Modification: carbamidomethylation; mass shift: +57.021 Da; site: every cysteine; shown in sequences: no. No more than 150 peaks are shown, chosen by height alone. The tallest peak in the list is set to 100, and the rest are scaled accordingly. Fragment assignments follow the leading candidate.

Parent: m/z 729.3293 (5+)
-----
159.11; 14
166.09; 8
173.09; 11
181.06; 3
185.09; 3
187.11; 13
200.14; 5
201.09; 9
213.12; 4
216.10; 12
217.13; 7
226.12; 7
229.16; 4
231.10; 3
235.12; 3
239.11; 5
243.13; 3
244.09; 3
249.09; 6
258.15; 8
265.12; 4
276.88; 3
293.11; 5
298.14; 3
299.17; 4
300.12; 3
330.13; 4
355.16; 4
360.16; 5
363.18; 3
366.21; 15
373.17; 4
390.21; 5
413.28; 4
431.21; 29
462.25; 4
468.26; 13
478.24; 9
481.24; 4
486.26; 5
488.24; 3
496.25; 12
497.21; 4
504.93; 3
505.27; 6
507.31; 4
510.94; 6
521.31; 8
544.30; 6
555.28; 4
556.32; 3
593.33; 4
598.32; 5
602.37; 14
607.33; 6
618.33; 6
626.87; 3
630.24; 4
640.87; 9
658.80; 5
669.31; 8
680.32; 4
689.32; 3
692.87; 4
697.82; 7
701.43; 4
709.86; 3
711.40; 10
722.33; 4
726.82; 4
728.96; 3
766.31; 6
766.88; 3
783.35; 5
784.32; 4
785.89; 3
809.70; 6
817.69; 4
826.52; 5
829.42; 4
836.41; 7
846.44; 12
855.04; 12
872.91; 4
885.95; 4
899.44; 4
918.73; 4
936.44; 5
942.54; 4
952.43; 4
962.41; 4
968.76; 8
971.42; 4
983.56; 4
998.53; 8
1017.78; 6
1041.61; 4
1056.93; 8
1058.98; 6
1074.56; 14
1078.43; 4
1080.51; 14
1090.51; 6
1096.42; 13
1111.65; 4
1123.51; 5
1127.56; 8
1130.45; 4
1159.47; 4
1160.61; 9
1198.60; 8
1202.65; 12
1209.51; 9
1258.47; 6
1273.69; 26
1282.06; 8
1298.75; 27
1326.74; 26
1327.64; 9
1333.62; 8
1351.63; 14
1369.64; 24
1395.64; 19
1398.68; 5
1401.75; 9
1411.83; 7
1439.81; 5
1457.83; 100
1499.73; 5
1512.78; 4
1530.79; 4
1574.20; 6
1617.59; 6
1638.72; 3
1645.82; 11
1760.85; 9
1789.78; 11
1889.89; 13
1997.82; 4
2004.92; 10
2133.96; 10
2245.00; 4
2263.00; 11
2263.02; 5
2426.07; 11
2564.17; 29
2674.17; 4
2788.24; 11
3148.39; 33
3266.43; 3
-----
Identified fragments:
* 1273.69 = y11
* 366.21 = y6^2+
* 1074.56 = y9
* 159.11 = a2
* 602.37 = y5
* 1080.51 = b10
* 1889.89 = y16
* 468.26 = a5
* 187.11 = b2
* 1202.65 = y10
* 846.44 = y7
* 855.04 = y21^3+
* 496.25 = b5
* 2788.24 = y23
* 1645.82 = y14
* 2426.07 = y20
* 2263.00 = y19
* 2133.96 = y18
* 2004.92 = y17
* 1760.85 = y15
* 1401.75 = y12
* 478.24 = b5-H2O
* 1282.06 = y21^2+
* 1056.93 = b18^2+
* 258.15 = b3
* 510.94 = y13^3+
* 1574.20 = y26^2+
* 360.16 = internal PFD
* 936.44 = y16-H2O^2+
* 829.42 = y7-NH3
* 1530.79 = y13
* 481.24 = y8^2+
* 722.33 = internal PFDPQH
* 497.21 = internal HPFD
* 1997.82 = b17
* 2674.17 = y22-NH3
* 692.87 = y12-NH3^2+
* 784.32 = internal PQHYEE
* 971.42 = b25^3+
* 1512.78 = y13-H2O
* 2245.00 = y19-H2O
* 363.18 = internal PQH
* 1638.72 = b14
* 3266.43 = y27-H2O
Ranked matches: {"SVATHPFDPQHYEEDEDDEQAKLDDEGRTRL": "99%"}
Modified residues: none | Molecular formula: C153H228N44O60 | Calculated monoisotopic mass: 3641.6142 Da | Precursor mass error: -1.1 ppm | Intensity explained: 32% | Precursor neutral mass: 3641.610 Da | Stretches of unproven order: S1-V2, T4-H5, P6-D8, P9-Q10, G27-L31

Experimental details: Sample: Caenorhabditis elegans. Experimental condition: strain: syp-4::ha(ie29); gfp::cosa-1(meIs8); genotype: HA-tagged SYP-4, GFP-tagged COSA-1; material: meiotic nuclei from germline; time: young adult (48 hours after L1); medium: peptone-enriched nematode growth medium with E. coli OP50; treatment: bait: anti-HA antibody (SYP-4::HA); extract: anti-HA immunoprecipitation, in-gel digestion. The peptides come from proteins digested with chymotrypsin.